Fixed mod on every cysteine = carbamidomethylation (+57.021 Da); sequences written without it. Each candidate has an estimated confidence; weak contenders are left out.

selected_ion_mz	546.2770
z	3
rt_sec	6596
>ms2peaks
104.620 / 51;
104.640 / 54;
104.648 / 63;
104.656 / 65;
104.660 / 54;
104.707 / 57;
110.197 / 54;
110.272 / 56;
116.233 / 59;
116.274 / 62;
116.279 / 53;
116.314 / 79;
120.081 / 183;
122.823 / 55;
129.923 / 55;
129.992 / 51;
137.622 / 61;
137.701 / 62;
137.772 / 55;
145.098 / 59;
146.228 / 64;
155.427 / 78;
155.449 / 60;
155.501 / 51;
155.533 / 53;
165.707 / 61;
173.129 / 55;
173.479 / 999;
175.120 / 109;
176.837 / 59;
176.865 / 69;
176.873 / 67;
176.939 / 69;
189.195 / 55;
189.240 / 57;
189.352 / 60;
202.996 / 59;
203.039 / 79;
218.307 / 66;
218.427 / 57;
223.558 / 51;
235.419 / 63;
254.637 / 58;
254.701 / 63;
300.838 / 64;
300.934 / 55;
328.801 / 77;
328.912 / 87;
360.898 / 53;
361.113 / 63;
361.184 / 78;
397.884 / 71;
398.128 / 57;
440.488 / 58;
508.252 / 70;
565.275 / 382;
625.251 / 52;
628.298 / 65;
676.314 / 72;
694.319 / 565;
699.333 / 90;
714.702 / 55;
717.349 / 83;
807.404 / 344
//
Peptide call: TASDTVAAIIEGFADR
Assignment confidence: probable
Error: -0.8 ppm
Matched intensity: 34%
Bond coverage: 7 of 15
Protein: Uncharacterized protein (DVU_2747, Q727V7)
Protein positions: 849-864
Taxon: Nitratidesulfovibrio vulgaris
Neutral mass: 1635.809 Da
Order not shown by the fragments: T1-A8, A14-D15
Marked peaks:
y1 +R	175.120
y3 +AD	361.184
y4 +F	508.252
y5 +G	565.275
y6 +E	694.319
y7 +I	807.404
b8	717.349
y6-H2O	676.314
b7-H2O	628.298
b8-H2O	699.333
a2	145.098
F immonium	120.081

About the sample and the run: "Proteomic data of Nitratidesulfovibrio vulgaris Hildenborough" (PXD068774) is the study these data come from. Sample from Nitratidesulfovibrio vulgaris str. Hildenborough. Recorded for this sample: strain: Hildenborough DSM 644; material: whole cell pellet; treatment: no sulfamethoxazole; dose: 0 µM; medium: hydrogen, acetate, sulfate; time: day 31, late stationary phase; extract: tryptic digest of crude extract. The protease used was trypsin. MS/MS on Orbitrap Fusion, fragmentation by HCD.